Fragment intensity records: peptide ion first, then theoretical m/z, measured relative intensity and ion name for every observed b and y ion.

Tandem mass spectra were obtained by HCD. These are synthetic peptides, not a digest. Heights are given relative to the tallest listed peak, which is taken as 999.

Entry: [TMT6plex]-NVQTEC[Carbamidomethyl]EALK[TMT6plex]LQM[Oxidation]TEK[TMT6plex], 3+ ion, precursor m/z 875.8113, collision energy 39
344.213 / 999 b1
376.276 / 569 y1
443.282 / 599 b2
505.318 / 480 y2
571.340 / 500 b3
606.366 / 360 y3
672.388 / 180 b4
801.430 / 290 b5
816.445 / 599 b10 2+
872.987 / 280 b11 2+
937.016 / 180 b12 2+
961.461 / 100 b6
1090.504 / 200 b7
1125.579 / 40 b15 2+
1161.541 / 160 b8
1274.625 / 120 b9

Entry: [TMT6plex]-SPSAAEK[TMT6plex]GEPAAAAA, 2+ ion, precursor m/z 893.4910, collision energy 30
317.202 / 290 b1
471.256 / 180 y6
565.335 / 70 b7 2+
572.324 / 60 b4
593.845 / 80 b8 2+
643.361 / 60 b5
658.367 / 639 b9 2+
706.893 / 70 b10 2+
735.393 / 70 y14 2+
742.411 / 480 b11 2+
772.404 / 80 b6
777.930 / 789 b12 2+
813.449 / 999 b13 2+
848.967 / 839 b14 2+
1014.578 / 70 y9
1315.726 / 140 b9
1469.780 / 150 y14

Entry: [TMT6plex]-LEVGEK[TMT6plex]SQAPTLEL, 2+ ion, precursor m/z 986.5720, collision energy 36
132.102 / 10 y1
261.145 / 50 y2
343.254 / 370 b1
374.229 / 40 y3
472.297 / 629 b2
475.276 / 10 y4
571.365 / 200 b3
572.329 / 150 y5
601.363 / 190 b7 2+
628.387 / 90 b4
665.393 / 999 b8 2+
700.911 / 939 b9 2+
749.438 / 100 b10 2+
757.429 / 150 b5
799.961 / 480 b11 2+
856.503 / 180 b12 2+
921.025 / 230 b13 2+
1114.687 / 50 b6
1201.719 / 50 b7
1215.715 / 60 y9
1329.778 / 120 b8
1400.815 / 110 b9
1401.779 / 70 y11
1500.847 / 20 y12
1629.890 / 10 y13

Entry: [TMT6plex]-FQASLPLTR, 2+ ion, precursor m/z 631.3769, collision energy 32
175.119 / 999 y1
276.167 / 40 y2
377.239 / 260 b1
486.303 / 150 y4
505.297 / 190 b2
576.334 / 120 b3
599.388 / 90 y5
663.366 / 310 b4
686.420 / 110 y6
757.457 / 200 y7
776.450 / 639 b5
873.503 / 240 b6
885.515 / 320 y8
986.587 / 170 b7

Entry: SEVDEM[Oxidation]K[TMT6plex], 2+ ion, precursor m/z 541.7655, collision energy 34
217.082 / 999 b2
316.150 / 90 b3
376.276 / 420 y1
431.177 / 60 b4
433.728 / 170 y5 2+
523.311 / 380 y2
560.220 / 30 b5
652.354 / 250 y3
767.381 / 400 y4
866.449 / 110 y5

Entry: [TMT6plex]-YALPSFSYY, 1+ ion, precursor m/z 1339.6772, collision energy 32
345.145 / 20 y2
393.234 / 290 b1
464.271 / 989 b2
577.355 / 999 b3
674.407 / 30 b4
761.440 / 150 b5
763.330 / 120 y6
876.414 / 30 y7
908.508 / 110 b6
995.540 / 130 b7
1158.603 / 40 b8

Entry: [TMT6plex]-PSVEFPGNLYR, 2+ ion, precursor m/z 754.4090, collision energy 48
175.119 / 989 y1
327.223 / 20 b1
338.182 / 230 y2
414.255 / 659 b2
451.266 / 90 y3
513.323 / 440 b3
565.309 / 40 y4
622.331 / 40 y5
642.366 / 999 b4
719.383 / 210 y6
789.434 / 310 b5
866.452 / 170 y7
943.509 / 60 b7
1057.552 / 40 b8

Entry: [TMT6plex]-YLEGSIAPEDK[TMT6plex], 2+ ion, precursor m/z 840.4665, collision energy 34
376.276 / 899 y1
393.234 / 539 b1
491.303 / 220 y2
506.318 / 350 b2
620.345 / 40 y3
635.360 / 420 b3
692.382 / 150 b4
717.398 / 999 y4
779.414 / 410 b5
788.435 / 509 y5
892.498 / 360 b6
901.519 / 120 y6
963.535 / 559 b7
988.551 / 90 y7
1045.573 / 310 y8
1174.615 / 190 y9
1189.630 / 60 b9
1287.699 / 130 y10
1304.657 / 230 b10

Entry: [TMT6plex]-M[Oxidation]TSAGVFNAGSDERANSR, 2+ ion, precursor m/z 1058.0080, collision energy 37
175.119 / 370 y1
262.151 / 74 y2
376.194 / 74 y3
377.206 / 111 b1
447.231 / 296 y4
478.253 / 37 b2
565.285 / 37 b3
603.332 / 222 y5
636.322 / 37 b4
662.305 / 37 y12 2+
693.344 / 37 b5
732.375 / 999 y6
740.350 / 74 y14 2+
775.869 / 148 y15 2+
792.412 / 74 b6
819.385 / 555 y16 2+
847.402 / 74 y7
869.909 / 222 y17 2+
870.415 / 148 b15 2+
934.434 / 74 y8
970.952 / 74 b17 2+
991.455 / 74 y9
1062.492 / 74 y10
1176.535 / 37 y11
1323.604 / 148 y12
1383.641 / 111 b12
1479.693 / 74 y14
1739.822 / 37 b15